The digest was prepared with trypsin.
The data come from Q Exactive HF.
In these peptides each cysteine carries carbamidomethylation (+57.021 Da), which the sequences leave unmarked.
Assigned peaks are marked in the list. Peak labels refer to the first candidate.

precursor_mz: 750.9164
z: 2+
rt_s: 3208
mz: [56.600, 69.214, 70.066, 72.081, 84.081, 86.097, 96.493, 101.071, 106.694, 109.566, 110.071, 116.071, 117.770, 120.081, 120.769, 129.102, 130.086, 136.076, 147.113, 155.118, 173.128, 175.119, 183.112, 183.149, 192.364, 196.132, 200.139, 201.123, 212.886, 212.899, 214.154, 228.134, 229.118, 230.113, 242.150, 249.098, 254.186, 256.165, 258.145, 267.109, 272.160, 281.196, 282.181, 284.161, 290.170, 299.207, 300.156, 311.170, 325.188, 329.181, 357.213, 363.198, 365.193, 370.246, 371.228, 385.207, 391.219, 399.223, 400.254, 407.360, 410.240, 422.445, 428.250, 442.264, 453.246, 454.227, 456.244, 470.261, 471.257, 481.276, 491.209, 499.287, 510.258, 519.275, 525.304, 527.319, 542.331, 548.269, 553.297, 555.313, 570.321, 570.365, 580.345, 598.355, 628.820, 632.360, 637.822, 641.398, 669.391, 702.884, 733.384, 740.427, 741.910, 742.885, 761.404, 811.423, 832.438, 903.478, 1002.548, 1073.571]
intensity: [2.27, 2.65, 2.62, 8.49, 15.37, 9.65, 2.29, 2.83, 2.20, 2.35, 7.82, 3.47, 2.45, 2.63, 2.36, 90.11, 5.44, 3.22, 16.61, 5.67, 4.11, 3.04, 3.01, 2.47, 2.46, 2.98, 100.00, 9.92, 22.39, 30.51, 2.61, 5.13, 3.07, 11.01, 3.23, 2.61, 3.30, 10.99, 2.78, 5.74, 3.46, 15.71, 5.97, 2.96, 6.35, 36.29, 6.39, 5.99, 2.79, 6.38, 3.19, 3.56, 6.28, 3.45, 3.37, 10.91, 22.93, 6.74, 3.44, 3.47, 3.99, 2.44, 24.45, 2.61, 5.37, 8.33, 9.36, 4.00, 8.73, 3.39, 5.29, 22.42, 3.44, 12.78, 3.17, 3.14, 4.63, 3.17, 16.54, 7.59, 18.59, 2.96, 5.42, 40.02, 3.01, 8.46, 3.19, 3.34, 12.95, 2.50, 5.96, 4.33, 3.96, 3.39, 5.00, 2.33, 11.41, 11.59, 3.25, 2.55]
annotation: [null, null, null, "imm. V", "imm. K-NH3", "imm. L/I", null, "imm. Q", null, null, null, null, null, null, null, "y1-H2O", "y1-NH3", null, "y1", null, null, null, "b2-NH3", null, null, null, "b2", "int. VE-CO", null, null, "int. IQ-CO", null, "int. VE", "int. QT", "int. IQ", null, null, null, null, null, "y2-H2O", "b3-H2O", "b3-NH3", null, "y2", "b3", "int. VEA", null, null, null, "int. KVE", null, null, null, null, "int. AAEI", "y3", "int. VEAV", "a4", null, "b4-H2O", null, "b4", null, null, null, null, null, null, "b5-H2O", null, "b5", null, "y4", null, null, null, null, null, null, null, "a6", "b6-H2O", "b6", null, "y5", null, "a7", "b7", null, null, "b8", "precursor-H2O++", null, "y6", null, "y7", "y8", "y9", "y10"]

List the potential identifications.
{"AKVEAVAAEIQTE(me)K": "strong, 90%"}

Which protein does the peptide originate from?
Glucose and ribitol dehydrogenase (CNAG_00984, J9VLN0), residues 111 to 124.